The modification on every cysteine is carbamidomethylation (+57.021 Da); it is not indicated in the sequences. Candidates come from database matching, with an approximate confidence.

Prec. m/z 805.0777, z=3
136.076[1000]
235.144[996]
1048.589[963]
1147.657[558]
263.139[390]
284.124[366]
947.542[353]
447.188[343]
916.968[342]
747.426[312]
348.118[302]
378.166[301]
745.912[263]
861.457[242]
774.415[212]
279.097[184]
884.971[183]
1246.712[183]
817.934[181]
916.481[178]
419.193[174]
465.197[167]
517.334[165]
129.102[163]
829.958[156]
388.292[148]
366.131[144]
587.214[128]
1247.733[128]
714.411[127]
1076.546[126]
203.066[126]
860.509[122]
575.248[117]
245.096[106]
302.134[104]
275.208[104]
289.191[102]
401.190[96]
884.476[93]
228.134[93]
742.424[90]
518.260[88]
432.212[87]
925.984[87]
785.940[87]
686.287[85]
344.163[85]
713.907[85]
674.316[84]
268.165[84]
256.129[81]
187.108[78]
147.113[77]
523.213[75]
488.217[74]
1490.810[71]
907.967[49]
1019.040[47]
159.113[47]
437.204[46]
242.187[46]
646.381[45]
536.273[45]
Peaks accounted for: 147.11 y1, 275.21 y2, 388.29 y3, 517.33 y4, 646.38 y5, 747.43 y6, 860.51 y7, 947.54 y8, 1048.59 y9, 1147.66 y10, 1490.81 y13, 745.91 y13^2+, 774.42 y14^2+, 817.93 y15^2+, 861.46 y16^2+, 263.14 b2, 378.17 b3, 465.20 b4, 129.10 y1-H2O, 713.91 y13-CH4SO^2+, 742.42 y14-CH4SO^2+, 785.94 y15-CH4SO^2+, 916.48 y17-H2O^2+, 916.97 y17-NH3^2+, 447.19 b4-H2O, 674.32 b6-H2O, 235.14 a2, 437.20 a4, 159.11 SV-CO internal, 187.11 SV internal, 203.07 DS internal, 228.13 VQ internal, 242.19 LK internal, 245.10 PM(+15.99) internal, 279.10 YD internal, 284.12 DSV-H2O internal, 302.13 DSV internal, 344.16 PM(+15.99)V internal, 348.12 YDS-H2O internal, 366.13 YDS internal, 136.08 Imm-Y, 714.41 y13-CH4SO^2+ isotope
What it could be:
- VYDSVQSSGPM(+15.99)VVTSLTEELKK - 99%
PTMs: oxidation on M11
Formula: C104H173N25O38S
Calculated mass: 2412.2094 Da
Precursor mass error: +0.8 ppm
Protein match: Suppressor of cytokine signaling 6 (SOCS6, O14544)
Residues: 357-378
Taxon: Homo sapiens
Measured neutral mass: 2412.211 Da

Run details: The origin of the sample is Homo sapiens. Proteins were digested with trypsin. The experiment used HCD for fragmentation.